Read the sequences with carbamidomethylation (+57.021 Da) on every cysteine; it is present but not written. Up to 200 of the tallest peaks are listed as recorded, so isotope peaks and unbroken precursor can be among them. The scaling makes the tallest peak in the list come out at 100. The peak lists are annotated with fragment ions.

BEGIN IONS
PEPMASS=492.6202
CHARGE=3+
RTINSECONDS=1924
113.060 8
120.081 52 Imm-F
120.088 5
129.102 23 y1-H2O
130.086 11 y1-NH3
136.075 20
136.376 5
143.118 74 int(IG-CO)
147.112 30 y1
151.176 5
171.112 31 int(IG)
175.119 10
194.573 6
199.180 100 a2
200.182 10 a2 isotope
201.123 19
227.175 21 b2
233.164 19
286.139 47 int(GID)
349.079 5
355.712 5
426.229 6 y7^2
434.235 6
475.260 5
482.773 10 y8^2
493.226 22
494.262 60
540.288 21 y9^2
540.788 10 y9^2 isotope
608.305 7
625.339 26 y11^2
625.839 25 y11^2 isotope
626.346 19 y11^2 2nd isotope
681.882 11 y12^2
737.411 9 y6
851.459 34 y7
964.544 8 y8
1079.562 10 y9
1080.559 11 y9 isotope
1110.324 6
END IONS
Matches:
* IIGIDINSEKFVK (90%)
Modifications: none | Theoretical neutral mass: 1474.8395 Da | Bond coverage: 7 of 12 | Neutral mass: 1474.839 Da | Residues the ladder does not order: G3-I4, S8-V12

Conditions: The sample derives from Homo sapiens. The protein sample was treated with trypsin for digestion. Fragmented by HCD.